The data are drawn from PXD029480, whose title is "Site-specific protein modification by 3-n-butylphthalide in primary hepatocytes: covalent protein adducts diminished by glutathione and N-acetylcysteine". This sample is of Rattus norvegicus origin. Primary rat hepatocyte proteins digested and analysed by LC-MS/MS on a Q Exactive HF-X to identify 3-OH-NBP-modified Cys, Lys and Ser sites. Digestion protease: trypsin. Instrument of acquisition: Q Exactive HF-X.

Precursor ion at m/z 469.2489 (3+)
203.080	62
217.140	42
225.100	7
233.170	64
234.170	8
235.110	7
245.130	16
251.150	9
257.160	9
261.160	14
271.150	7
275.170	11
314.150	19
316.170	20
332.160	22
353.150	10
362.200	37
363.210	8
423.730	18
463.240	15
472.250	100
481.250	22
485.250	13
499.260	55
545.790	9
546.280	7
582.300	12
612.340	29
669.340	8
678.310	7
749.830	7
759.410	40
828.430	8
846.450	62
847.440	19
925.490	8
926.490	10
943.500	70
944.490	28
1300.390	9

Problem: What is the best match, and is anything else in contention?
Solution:
- AMLFPSFIHSQK (prob. 0.99)

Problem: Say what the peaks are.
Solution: 225.100 [internal-HS] | 245.130 [internal-ML] | 251.150 [internal-IH] | 257.160 [y2-H2O] | 261.160 [internal-LF] | 275.170 [y2] | 314.150 [internal-FPS-H2O] | 316.170 [b3] | 332.160 [internal-FPS] | 362.200 [y3] | 423.730 [y7^2] | 463.240 [b4] | 472.250 [y8^2] | 481.250 [y4-H2O] | 485.250 [internal-SFIH] | 499.260 [y4] | 545.790 [y9^2] | 582.300 [internal-PSFIH] | 612.340 [y5] | 759.410 [y6] | 828.430 [y7-H2O] | 846.450 [y7] | 925.490 [y8-H2O] | 926.490 [y8-NH3] | 943.500 [y8]

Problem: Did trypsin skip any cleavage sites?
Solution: Missed sites: 0.

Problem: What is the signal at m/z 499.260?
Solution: m/z 499.260 represents y4, namely the last 4 residues (HSQK), charge 1+.

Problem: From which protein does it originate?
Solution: Catalase (Cat, P04762), residues 158 to 169.

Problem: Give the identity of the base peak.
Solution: You are looking at y8^2 at m/z 472.250, which corresponds to the last 8 residues (PSFIHSQK), charge 2+.